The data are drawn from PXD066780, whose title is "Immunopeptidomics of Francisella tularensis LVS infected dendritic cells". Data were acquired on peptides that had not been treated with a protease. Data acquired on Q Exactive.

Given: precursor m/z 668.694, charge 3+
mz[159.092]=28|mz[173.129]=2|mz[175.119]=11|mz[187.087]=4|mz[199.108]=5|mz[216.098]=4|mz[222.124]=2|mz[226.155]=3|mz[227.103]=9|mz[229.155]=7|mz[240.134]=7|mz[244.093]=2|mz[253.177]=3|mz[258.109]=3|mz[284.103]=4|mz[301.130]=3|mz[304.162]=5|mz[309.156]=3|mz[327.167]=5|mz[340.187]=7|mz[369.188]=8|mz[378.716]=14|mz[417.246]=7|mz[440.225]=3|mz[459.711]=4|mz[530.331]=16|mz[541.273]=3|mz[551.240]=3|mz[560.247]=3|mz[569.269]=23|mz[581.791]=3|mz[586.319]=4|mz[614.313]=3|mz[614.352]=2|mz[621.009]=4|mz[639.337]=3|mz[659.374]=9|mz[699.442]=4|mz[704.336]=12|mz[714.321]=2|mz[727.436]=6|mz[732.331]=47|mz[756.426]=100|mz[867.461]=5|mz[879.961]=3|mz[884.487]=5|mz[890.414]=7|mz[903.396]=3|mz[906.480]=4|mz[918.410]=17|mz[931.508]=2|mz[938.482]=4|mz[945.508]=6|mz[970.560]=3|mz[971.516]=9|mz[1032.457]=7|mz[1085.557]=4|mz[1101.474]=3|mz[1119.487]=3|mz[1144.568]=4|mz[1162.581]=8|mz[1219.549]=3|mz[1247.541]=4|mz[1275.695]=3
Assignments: 229.155 -> y2+ +LP, 240.134 -> b2+ +[Gln->pyro-Glu]-QK, 327.167 -> b3+ +S, 614.313 -> b6+ +SSI, 1162.581 -> b11+, 581.791 -> b11++, 727.436 -> y7-H2O+, 222.124 -> b2-H2O+, 309.156 -> b3-H2O+, 1144.568 -> b11-H2O+, 586.319 -> a6+
Putative IDs:
- [Gln->pyro-Glu]-QKSSSIASFKDPKISTSLP: 90%
Matched intensity: 10%; Bond coverage: 5 of 18; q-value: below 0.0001; From protein: Plastin-2 (Lcp1, Q61233); Position in protein: 533-551; Protein's organism: Mus musculus; Residues the ladder does not order: Q1-K2, S4-I6, A7-D11, P12-S17, L18-P19